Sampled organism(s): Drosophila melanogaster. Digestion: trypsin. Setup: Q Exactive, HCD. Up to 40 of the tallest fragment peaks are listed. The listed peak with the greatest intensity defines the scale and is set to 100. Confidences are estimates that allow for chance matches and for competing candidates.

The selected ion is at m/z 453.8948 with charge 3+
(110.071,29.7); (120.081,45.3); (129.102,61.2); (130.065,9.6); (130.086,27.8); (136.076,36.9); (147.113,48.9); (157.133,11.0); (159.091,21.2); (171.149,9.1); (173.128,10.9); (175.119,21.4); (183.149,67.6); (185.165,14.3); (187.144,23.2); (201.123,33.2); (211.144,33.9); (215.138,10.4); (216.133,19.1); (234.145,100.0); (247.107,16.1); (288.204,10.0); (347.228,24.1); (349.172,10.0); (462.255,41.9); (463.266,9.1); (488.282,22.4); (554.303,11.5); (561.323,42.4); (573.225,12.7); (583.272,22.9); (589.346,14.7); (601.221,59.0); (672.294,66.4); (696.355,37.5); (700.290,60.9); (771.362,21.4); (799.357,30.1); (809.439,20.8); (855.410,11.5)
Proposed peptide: AHEREFGAIDSK
Probability: 80%
Could also be: something unlisted (confidence 20%)
Observed mass: 1358.663 Da
Identified fragments:
(110.071,29.7) H immonium; (120.081,45.3) F immonium; (129.102,61.2) y1-H2O; (130.065,9.6) ?; (130.086,27.8) y1-NH3; (136.076,36.9) ?; (147.113,48.9) y1; (157.133,11.0) ?; (159.091,21.2) ?; (171.149,9.1) ?; (173.128,10.9) ?; (175.119,21.4) ?; (183.149,67.6) ?; (185.165,14.3) ?; (187.144,23.2) ?; (201.123,33.2) ?; (211.144,33.9) ?; (215.138,10.4) ?; (216.133,19.1) y2-H2O; (234.145,100.0) y2; (247.107,16.1) ?; (288.204,10.0) ?; (347.228,24.1) ?; (349.172,10.0) y3; (462.255,41.9) y4; (463.266,9.1) ?; (488.282,22.4) ?; (554.303,11.5) ?; (561.323,42.4) ?; (573.225,12.7) ?; (583.272,22.9) ?; (589.346,14.7) ?; (601.221,59.0) ?; (672.294,66.4) ?; (696.355,37.5) ?; (700.290,60.9) ?; (771.362,21.4) ?; (799.357,30.1) ?; (809.439,20.8) ?; (855.410,11.5) ?